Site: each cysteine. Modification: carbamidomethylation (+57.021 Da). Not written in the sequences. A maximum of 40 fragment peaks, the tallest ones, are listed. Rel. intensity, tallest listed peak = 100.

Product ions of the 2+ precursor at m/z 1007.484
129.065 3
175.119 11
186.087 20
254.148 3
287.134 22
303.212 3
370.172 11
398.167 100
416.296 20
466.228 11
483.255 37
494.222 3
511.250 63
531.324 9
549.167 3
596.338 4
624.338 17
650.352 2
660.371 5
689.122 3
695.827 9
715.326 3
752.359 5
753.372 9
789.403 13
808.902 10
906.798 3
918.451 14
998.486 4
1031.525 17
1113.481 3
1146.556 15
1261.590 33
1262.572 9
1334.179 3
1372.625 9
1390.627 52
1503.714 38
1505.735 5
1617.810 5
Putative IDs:
* [Gln->pyro-Glu]-QTGQIIEDDLEEEDIKR (prob. 99%)
Modified residues: cyclisation to pyroglutamate on the N-terminus
Chemical formula: C84H136N22O35
Bond coverage: 13 of 16
Protein: Coiled-coil domain-containing protein 82 (CCDC82, Q8N4S0)
Residues: 163-179
Species: Homo sapiens
Neutral mass: 2012.953 Da
Order taken from the database: Q1-Q4
Ions assigned:
129.065 3 unassigned
175.119 11 y1
186.087 20 int(GQ)
254.148 3 unassigned
287.134 22 int(TGQ)
303.212 3 y2
370.172 11 a4
398.167 100 b4
416.296 20 y3
466.228 11 unassigned
483.255 37 a5
494.222 3 b5-NH3
511.250 63 b5
531.324 9 y4
549.167 3 unassigned
596.338 4 a6
624.338 17 b6
650.352 2 unassigned
660.371 5 y5
689.122 3 unassigned
695.827 9 y11++
715.326 3 unassigned
752.359 5 y12++
753.372 9 b7
789.403 13 y6
808.902 10 y13++
906.798 3 unassigned
918.451 14 y7
998.486 4 prec-H2O++
1031.525 17 y8
1113.481 3 unassigned
1146.556 15 y9
1261.590 33 y10
1262.572 9 unassigned
1334.179 3 unassigned
1372.625 9 y11-H2O
1390.627 52 y11
1503.714 38 y12
1505.735 5 unassigned
1617.810 5 unassigned

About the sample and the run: Species: Homo sapiens. Enzymatic digestion was performed using trypsin. MS/MS fragmentation: HCD.